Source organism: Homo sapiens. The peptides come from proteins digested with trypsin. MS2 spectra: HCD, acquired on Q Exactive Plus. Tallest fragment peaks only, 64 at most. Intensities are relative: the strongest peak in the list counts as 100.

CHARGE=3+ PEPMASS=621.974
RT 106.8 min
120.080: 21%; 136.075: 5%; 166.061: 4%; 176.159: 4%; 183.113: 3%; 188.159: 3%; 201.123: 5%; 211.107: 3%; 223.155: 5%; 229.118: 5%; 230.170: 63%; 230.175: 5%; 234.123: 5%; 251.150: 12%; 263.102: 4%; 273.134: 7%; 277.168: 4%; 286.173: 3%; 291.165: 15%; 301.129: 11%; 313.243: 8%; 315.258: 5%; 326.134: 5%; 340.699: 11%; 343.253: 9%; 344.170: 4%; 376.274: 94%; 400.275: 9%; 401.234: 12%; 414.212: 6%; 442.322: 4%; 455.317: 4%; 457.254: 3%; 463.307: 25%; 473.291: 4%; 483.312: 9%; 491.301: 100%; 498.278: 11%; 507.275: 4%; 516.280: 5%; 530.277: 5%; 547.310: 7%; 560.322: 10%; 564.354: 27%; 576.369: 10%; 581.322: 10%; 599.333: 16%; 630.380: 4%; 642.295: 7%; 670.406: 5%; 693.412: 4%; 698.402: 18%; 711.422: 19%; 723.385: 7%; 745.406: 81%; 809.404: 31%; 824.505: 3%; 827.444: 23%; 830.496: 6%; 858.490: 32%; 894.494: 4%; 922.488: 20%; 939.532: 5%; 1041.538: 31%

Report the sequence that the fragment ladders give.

The neutral mass is 1862.900 Da for the 3+ precursor at m/z 621.974.

The y ions, taken from the C-terminus, build up from water plus a proton (19.018):
y1 376.274: +357.256 = K(+229.16)
y2 491.301: +115.027 = D
y3 642.295: +150.994 = C(+47.98)
Final y -> MH+: 1221.61 = residues left unassigned

Take a proton (1.007) as the start and read the b series from the N-terminus:
b1 343.253: +342.246 = L/I with the terminal +229.16
b2 400.275: +57.022 = G
b3 547.310: +147.035 = M(+15.99)
b5 809.404: +262.094 = tentatively D + F, or M + M, order unknown
b6 922.488: +113.084 = L/I

Joining the ladders at b 922.488 and y 642.295: 300.13 = tentatively H + Y, or N + W, order unknown

Result: (+229.16)-LGM(+15.99)<gap 262.094>L<gap 300.13>C(+47.98)DK(+229.16), incomplete where a mass is shown. L stands for leucine or isoleucine, which have the same mass.

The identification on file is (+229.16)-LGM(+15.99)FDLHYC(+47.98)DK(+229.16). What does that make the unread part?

Gap 262.094 -> FD (262.095)
Gap 300.13 -> HY (300.122)
Calculated mass 1862.895 Da; observed 1862.900 Da.

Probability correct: 90%
Fragment annotation: {"immonium F": 120.080, "immonium Y": 136.075, "tag ion": 230.170, "a1": 315.258, "b1": 343.253, "y1": 376.274, "b2": 400.275, "int LHY": 414.212, "y2-H2O": 473.291, "b3-CH4SO": 483.312, "y2": 491.301, "b7++": 530.277, "b3": 547.310, "b4-CH4SO": 630.380, "y3": 642.295, "b5-CH4SO": 745.406, "b5": 809.404, "b6-CH4SO": 858.490, "a6": 894.494, "b6": 922.488, "b7-H2O": 1041.538}